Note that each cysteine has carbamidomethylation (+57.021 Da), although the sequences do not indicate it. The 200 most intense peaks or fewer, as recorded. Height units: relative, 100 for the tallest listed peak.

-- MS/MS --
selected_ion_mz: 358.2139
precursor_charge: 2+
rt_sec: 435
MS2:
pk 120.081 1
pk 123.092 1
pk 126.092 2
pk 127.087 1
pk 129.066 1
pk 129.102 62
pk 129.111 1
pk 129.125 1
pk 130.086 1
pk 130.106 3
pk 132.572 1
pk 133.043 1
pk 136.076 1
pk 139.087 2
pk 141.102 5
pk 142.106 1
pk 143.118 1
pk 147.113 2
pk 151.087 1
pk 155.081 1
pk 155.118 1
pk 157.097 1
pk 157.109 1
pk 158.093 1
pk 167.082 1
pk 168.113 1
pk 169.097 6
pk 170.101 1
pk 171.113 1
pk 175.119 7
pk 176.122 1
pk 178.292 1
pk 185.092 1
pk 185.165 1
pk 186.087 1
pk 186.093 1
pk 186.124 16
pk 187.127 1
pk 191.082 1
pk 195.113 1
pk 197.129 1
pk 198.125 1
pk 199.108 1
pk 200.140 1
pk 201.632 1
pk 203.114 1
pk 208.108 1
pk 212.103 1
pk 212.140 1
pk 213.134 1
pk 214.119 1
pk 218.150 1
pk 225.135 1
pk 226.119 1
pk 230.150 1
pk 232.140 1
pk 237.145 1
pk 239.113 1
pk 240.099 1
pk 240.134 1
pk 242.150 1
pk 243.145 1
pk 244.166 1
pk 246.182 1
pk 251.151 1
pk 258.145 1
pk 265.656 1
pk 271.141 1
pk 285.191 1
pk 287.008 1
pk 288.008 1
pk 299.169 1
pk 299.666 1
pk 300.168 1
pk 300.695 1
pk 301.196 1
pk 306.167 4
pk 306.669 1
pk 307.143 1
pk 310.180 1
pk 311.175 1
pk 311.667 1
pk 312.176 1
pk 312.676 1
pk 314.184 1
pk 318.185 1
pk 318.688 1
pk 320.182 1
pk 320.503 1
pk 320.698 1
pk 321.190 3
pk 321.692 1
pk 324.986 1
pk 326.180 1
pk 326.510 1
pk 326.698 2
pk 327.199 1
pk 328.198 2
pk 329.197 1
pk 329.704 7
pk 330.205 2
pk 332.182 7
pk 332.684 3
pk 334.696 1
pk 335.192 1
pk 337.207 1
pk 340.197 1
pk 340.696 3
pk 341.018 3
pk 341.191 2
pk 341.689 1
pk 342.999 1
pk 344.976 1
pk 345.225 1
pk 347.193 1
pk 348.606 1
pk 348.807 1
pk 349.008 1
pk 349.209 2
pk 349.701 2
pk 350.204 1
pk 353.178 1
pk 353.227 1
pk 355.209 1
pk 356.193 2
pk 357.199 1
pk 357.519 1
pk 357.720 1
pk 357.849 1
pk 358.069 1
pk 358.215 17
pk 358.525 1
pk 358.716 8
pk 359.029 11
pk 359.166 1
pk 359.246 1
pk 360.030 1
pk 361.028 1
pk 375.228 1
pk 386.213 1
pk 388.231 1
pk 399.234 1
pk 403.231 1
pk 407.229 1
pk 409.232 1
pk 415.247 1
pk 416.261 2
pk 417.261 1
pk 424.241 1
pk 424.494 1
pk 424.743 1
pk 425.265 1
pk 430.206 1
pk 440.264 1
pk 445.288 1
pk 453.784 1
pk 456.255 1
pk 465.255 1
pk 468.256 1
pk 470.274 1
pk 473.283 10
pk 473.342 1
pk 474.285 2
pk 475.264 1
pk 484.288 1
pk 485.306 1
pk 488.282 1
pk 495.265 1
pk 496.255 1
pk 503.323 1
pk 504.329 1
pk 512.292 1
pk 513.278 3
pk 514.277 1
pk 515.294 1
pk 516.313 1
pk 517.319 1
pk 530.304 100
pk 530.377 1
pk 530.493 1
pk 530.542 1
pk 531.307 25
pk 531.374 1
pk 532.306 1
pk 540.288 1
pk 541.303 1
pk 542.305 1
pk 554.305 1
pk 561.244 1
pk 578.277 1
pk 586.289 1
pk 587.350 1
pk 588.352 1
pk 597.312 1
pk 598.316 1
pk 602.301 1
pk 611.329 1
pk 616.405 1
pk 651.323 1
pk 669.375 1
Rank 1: KANLGGR [possible] / KNALGGR [unlikely]
Two adjacent residues could be the other way round.
Measured neutral mass: 714.413 Da
Identified fragments for the first candidate:
- y1-18, 157.109
- y1-17, 158.093
- y1, 175.119
- y1+i, 176.122
- b2, 200.140
- y2, 232.140
- b3, 314.184
- prec-18(2+), 349.209
- prec-17(2+), 349.701
- prec-17(2+)+i, 350.204
- prec(2+), 358.215
- prec(2+)+i, 358.716
- b5, 484.288
- b6, 541.303
- b6+i, 542.305

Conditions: Organism of origin: Mus musculus. Conditions of this sample: material: chromatoid body from testis; genotype: control (Smg6 floxed, Ngn3-Cre negative); extract: DDX4 immunoprecipitation (chromatoid body isolation). The sample was digested using trypsin. The measurements used LTQ Orbitrap Elite as the mass spectrometer and HCD for fragmentation.